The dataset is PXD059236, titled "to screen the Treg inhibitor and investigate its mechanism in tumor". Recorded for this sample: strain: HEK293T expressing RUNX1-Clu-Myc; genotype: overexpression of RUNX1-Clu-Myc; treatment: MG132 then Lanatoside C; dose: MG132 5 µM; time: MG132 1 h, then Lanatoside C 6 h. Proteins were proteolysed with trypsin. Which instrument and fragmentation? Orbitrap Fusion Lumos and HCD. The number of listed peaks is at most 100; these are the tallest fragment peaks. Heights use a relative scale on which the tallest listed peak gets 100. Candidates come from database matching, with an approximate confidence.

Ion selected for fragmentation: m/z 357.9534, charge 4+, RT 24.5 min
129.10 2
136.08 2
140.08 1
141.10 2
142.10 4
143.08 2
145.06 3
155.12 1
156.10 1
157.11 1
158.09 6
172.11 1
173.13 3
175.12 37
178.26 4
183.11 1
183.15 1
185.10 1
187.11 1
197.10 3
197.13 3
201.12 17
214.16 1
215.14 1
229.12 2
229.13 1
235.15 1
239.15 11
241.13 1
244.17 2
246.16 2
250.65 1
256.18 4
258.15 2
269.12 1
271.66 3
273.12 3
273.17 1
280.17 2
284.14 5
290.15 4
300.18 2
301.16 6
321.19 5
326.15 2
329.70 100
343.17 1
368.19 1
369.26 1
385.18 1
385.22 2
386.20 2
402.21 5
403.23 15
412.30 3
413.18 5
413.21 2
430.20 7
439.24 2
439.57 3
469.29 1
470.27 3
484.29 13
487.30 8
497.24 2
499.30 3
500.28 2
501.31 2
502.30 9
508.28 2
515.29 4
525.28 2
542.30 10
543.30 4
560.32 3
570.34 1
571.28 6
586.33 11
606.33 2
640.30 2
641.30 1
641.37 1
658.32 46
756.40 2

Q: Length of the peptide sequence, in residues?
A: A total of 12 residues.

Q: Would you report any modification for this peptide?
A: Negative.

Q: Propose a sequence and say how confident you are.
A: LSGREIDVRIDR [95%]

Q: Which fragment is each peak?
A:
- int. SG, 145.06
- y1-H2O, 157.11
- y1-NH3, 158.09
- a2, 173.13
- y1, 175.12
- b2-H2O, 183.11
- b2, 201.12
- int. ID, 229.12
- int. VR, 256.18
- y4-NH3(2+), 271.66
- y2-NH3, 273.12
- y4(2+), 280.17
- y2, 290.15
- int. SGR, 301.16
- y5-NH3(2+), 321.19
- y5(2+), 329.70
- int. GRE, 343.17
- int. VRI, 369.26
- y3-H2O, 385.22
- b7(2+), 386.20
- y3, 403.23
- int. SGRE, 430.20
- y11(3+), 439.24
- y11(3+) iso1, 439.57
- int. IDVR, 484.29
- y8(2+), 508.28
- b5-H2O, 525.28
- y4-NH3, 542.30
- b10(2+), 570.34
- y9(2+), 586.33
- y10-NH3(2+), 606.33
- y5-NH3, 641.37
- y6-NH3, 756.40

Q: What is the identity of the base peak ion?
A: For m/z 329.70, the assignment is y5(2+): the last 5 residues (VRIDR), charge 2+.

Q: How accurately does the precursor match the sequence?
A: The calculated m/z equals 357.9534; accordingly, the error equals 0.0 ppm.